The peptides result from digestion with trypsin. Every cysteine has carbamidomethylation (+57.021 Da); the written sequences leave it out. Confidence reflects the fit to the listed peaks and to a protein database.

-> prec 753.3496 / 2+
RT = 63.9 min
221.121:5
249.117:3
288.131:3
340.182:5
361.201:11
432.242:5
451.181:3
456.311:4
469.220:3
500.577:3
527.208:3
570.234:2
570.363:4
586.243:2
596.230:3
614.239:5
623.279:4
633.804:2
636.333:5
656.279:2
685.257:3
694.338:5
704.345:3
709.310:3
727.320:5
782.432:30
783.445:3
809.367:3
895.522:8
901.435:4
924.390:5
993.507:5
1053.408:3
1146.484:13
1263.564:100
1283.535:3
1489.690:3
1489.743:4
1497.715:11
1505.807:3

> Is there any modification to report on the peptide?
No.

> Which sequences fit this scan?
  ELPELDDDFAKDV (0.99)

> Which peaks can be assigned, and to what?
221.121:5 ?
249.117:3 ?
288.131:3 ?
340.182:5 b3
361.201:11 ?
432.242:5 y4
451.181:3 ?
456.311:4 ?
469.220:3 ?
500.577:3 ?
527.208:3 ?
570.234:2 internal PELDD
570.363:4 ?
586.243:2 ?
596.230:3 ?
614.239:5 ?
623.279:4 y11-H2O²⁺
633.804:2 ?
636.333:5 ?
656.279:2 ?
685.257:3 ?
694.338:5 y6
704.345:3 ?
709.310:3 ?
727.320:5 ?
782.432:30 ?
783.445:3 ?
809.367:3 y7
895.522:8 ?
901.435:4 ?
924.390:5 y8
993.507:5 ?
1053.408:3 ?
1146.484:13 ?
1263.564:100 y11
1283.535:3 ?
1489.690:3 ?
1489.743:4 ?
1497.715:11 ?
1505.807:3 ?

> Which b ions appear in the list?
b3.

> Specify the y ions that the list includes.
y4, y6, y7, y8 and y11.

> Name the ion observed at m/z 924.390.
m/z 924.390 = y8; the last 8 residues (DDDFAKDV), charge 1+.

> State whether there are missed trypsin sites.
It contains 1, located after K11.